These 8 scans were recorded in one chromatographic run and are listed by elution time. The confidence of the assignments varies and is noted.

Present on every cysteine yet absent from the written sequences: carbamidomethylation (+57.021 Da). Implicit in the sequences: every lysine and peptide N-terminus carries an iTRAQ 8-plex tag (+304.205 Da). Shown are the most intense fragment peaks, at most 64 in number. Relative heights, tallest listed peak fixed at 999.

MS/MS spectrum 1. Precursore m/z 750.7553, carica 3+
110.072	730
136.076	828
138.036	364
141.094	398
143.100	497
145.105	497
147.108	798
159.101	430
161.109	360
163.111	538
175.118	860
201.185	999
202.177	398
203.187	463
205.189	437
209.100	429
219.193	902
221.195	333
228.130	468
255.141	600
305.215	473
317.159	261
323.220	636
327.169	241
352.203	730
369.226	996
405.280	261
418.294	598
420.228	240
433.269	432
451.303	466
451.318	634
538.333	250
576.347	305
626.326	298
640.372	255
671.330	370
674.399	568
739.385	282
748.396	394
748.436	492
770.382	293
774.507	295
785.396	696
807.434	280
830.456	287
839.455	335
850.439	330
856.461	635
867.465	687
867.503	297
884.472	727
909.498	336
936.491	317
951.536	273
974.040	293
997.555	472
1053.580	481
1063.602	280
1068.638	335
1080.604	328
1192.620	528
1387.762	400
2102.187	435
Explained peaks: 175.118 [y1 +R] | 369.226 [y3 +PP] | 626.326 [y5 +QE] | 867.465 [y7 +QL] | 1192.620 [y10 +PLD] | 739.385 [y12++ +ER] | 909.498 [y16++] | 433.269 [b1 +Q] | 255.141 [y2-NH3] | 352.203 [y3-NH3] | 850.439 [y7-NH3] | 405.280 [a1]
Peptide matches:
1) QLGAVERPLDQLQEPPR (45%)
2) QLGAVERPIDQLQEPPR (45%)
Leucine and isoleucine cannot be told apart here.
Neutral mass: 2249.244 Da

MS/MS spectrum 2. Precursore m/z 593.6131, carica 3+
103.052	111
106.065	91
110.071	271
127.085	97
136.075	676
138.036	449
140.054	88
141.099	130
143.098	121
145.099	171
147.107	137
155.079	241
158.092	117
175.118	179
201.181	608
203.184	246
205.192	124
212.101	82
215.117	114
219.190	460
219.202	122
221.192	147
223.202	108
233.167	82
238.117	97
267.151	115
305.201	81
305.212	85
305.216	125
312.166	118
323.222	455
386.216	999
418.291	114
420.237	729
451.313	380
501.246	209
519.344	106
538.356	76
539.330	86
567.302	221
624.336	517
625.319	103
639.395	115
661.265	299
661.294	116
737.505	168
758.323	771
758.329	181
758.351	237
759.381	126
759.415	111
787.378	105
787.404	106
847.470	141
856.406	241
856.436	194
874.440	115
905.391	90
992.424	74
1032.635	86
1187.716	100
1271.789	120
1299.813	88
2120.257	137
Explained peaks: 175.118 [y1 +R] | 386.216 [y4 +GPG] | 501.246 [y5 +D] | 661.265 [y6 +C] | 758.323 [y7 +P] | 905.391 [y8 +F] | 992.424 [y9 +S] | 420.237 [b1 +D] | 567.302 [b2 +F] | 624.336 [b3 +G] | 787.404 [b4 +Y] | 874.440 [b5 +S] | 158.092 [y1-NH3] | 215.117 [y2-NH3] | 312.166 [y3-NH3] | 856.406 [b5-H2O] | 212.101 [int(GPG)] | 136.075 [Y immonium] | 305.212 [cleaved tag]
Peptide matches:
1) DFGYSFPCDGPGR (90%)
Modifications: only the fixed ones; Monoisotopic mass: 1777.8037 Da; Intensity explained: 43%; Bond coverage: 10 of 12; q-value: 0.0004; Neutral mass: 1777.817 Da

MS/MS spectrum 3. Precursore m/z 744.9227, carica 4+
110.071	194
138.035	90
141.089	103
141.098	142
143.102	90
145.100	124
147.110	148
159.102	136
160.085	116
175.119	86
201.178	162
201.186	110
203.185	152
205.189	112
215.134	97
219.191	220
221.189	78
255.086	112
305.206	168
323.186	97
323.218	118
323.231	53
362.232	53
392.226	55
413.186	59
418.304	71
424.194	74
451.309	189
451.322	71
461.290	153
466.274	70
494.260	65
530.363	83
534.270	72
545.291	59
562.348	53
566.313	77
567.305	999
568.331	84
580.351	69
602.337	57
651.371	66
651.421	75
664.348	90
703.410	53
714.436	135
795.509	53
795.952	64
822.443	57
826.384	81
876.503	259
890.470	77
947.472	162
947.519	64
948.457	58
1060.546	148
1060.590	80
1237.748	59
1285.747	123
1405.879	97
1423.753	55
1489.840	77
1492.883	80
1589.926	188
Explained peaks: 451.322 [y1 +K] | 580.351 [y2 +E] | 876.503 [y5 +PQA] | 1405.879 [y7 +PK] | 1492.883 [y8 +S] | 1589.926 [y9 +P] | 567.305 [b2 +FD] | 664.348 [b3 +P] | 890.470 [b5 +PE] | 947.472 [b6 +G] | 1060.546 [b7 +I] | 562.348 [y2-H2O] | 494.260 [int(PPEGI)] | 714.436 [int(PSPK)]
Peptide matches:
1) FDPPEGIVLDPSPKPQAEK (99%)
Modifications: only the fixed ones; Monoisotopic mass: 2975.6736 Da; Intensity explained: 34%; Bond coverage: 11 of 18; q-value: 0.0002; Neutral mass: 2975.662 Da

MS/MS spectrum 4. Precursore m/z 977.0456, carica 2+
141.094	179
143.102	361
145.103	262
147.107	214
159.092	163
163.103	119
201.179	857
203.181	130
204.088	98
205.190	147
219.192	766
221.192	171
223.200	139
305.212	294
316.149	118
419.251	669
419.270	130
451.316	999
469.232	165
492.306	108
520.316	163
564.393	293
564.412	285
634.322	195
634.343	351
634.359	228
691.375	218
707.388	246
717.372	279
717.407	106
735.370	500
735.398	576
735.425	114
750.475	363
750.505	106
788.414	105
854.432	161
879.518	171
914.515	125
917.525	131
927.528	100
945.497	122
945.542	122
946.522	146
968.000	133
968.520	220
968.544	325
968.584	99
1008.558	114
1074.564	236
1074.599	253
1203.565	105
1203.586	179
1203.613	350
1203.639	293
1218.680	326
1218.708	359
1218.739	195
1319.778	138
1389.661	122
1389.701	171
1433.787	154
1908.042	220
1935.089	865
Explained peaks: 451.316 [y1 +K] | 564.393 [y2 +L] | 750.475 [y3 +W] | 879.518 [y4 +E] | 1008.558 [y5 +E] | 1218.708 [y7 +PI] | 1433.787 [y9 +NT] | 717.407 [y9++] | 419.251 [b1 +N] | 634.343 [b3 +TN] | 735.398 [b4 +T] | 945.542 [b6 +PI] | 1074.564 [b7 +E] | 1203.613 [b8 +E] | 1389.701 [b9 +W] | 717.372 [b4-H2O] | 927.528 [b6-H2O] | 492.306 [a2] | 917.525 [a6] | 968.544 [prec-NH3++] | 159.092 [W immonium] | 305.212 [cleaved tag]
Peptide matches:
1) NTNTPIEEWLK (99%)
Modifications: only the fixed ones; Monoisotopic mass: 1952.0829 Da; Intensity explained: 40%; Bond coverage: 9 of 10; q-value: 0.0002; Source protein: Dienelactone hydrolase domain-containing protein (Ahy_B01g055833, A0A445AX91); Residues: 85-95; Neutral mass: 1952.077 Da

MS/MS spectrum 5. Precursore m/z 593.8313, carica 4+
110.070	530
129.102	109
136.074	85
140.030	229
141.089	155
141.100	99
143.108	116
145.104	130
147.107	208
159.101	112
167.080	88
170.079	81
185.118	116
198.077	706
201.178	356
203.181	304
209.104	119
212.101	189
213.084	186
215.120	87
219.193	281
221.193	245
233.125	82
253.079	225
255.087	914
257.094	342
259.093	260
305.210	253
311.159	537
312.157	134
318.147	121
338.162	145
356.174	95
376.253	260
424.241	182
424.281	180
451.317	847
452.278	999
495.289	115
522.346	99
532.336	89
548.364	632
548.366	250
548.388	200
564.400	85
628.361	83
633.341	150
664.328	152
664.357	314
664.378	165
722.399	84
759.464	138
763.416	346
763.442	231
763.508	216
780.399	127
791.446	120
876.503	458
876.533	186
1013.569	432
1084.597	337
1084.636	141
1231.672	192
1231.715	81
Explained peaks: 451.317 [y1 +K] | 564.400 [y2 +L] | 376.253 [b1 +A] | 791.446 [b5] | 763.442 [a5] | 136.074 [Y immonium] | 305.210 [cleaved tag]
Peptide matches:
1) APGFNIQPYGIQSMLK (90%)
Modifications: only the fixed ones; Monoisotopic mass: 2371.3183 Da; Intensity explained: 12%; Bond coverage: 4 of 15; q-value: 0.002; Neutral mass: 2371.296 Da

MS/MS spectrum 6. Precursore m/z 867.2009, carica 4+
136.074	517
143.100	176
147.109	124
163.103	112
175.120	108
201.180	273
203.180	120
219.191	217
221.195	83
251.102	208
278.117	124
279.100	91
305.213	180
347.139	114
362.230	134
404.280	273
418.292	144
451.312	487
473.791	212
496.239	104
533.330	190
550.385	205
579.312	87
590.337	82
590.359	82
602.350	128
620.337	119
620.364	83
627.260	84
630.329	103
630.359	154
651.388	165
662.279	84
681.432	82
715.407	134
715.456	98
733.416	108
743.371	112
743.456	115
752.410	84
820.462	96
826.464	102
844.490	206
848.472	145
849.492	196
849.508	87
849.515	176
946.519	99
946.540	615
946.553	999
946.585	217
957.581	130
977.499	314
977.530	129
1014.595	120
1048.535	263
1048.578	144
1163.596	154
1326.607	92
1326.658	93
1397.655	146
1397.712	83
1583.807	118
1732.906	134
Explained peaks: 451.312 [y1 +K] | 550.385 [y2 +V] | 681.432 [y3 +M] | 362.230 [b1 +G] | 630.359 [b4 +GPN] | 844.490 [b6 +LT] | 957.581 [b7 +L] | 1014.595 [b8 +G] | 1732.906 [y13-H2O] | 826.464 [b6-H2O] | 1583.807 [b14-H2O] | 305.213 [cleaved tag]
Peptide matches:
1) GGPNLTLGADGTENNENVLSGELNNMVK (90%)
Modifications: only the fixed ones; Monoisotopic mass: 3464.7667 Da; Intensity explained: 19%; Bond coverage: 8 of 27; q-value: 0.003; Neutral mass: 3464.774 Da
Likely also present: VESIDEANYAYNYSVVGGVALPPTAEK/4 at m/z 866.95, with 533.330 [b2] | 620.364 [b3] | 848.472 [b5] | 849.508 [y5] | 946.553 [y6]

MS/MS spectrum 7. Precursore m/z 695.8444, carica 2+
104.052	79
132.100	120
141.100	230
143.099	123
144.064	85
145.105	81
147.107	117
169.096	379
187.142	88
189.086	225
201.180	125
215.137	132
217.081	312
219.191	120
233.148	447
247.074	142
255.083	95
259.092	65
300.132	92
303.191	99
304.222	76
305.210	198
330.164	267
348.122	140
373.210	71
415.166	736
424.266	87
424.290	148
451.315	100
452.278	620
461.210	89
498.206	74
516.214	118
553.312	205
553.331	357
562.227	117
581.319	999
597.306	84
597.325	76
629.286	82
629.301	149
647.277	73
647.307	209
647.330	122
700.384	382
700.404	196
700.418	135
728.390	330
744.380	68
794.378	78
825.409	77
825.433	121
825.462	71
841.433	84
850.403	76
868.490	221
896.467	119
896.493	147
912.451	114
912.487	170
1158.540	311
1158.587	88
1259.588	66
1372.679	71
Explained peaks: 132.100 [y1 +L] | 233.148 [y2 +T] | 452.278 [b1 +F] | 581.319 [b2 +E] | 728.390 [b3 +F] | 825.433 [b4 +P] | 1158.540 [b7 +AM(+15.99)D] | 1259.588 [b8 +T] | 215.137 [y2-H2O] | 330.164 [y3-H2O] | 424.290 [a1] | 553.331 [a2] | 700.404 [a3] | 104.052 [M immonium] | 305.210 [cleaved tag]
Peptide matches:
1) FEFPAM(+15.99)DTL (98%)
Modifications: oxidation on M6; Monoisotopic mass: 1389.6793 Da; Intensity explained: 39%; Bond coverage: 6 of 8; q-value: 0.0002; Neutral mass: 1389.674 Da

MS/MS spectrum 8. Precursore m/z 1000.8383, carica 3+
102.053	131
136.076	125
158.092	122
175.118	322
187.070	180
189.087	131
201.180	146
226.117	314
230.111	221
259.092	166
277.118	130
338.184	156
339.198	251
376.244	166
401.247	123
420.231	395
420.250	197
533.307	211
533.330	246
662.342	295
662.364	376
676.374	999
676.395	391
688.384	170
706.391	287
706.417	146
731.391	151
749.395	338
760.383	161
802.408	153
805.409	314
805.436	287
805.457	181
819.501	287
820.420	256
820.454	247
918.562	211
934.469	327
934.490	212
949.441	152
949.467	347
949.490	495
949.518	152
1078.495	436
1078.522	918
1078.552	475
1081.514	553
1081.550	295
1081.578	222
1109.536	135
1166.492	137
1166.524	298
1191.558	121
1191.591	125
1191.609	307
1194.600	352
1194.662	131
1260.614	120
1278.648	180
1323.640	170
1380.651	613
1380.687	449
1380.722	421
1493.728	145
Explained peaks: 175.118 [y1 +R] | 338.184 [y2 +Y] | 676.374 [y5 +PQI] | 805.409 [y6 +E] | 934.469 [y7 +E] | 1081.514 [y8 +F] | 1194.600 [y9 +L] | 1323.640 [y10 +E] | 662.342 [y10++] | 1380.687 [y11 +G] | 533.330 [b2 +DL] | 662.364 [b3 +E] | 749.395 [b4 +S] | 820.420 [b5 +A] | 949.467 [b6 +E] | 1078.522 [b7 +E] | 1191.609 [b8 +L] | 1278.648 [b9 +S] | 158.092 [y1-NH3] | 802.408 [y13-H2O++] | 731.391 [b4-H2O] | 1260.614 [b9-H2O] | 187.070 [int(GE)] | 189.087 [int(ST)] | 226.117 [int(PQ)] | 230.111 [int(TQ)] | 259.092 [int(EE)] | 277.118 [int(FE)] | 136.076 [Y immonium]
Peptide matches:
1) DLESAEELSTQIGELFEEPQIYR (99%)
Modifications: only the fixed ones; Monoisotopic mass: 2999.4918 Da; Intensity explained: 50%; Bond coverage: 17 of 22; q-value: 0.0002; Neutral mass: 2999.493 Da

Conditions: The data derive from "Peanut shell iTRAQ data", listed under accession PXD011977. Taxonomy: Arachis hypogaea. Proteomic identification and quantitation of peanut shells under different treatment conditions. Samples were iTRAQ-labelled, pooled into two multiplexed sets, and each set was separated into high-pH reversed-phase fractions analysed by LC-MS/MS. Digestion protease: trypsin. Measurements were performed with TripleTOF 5600 as the instrument.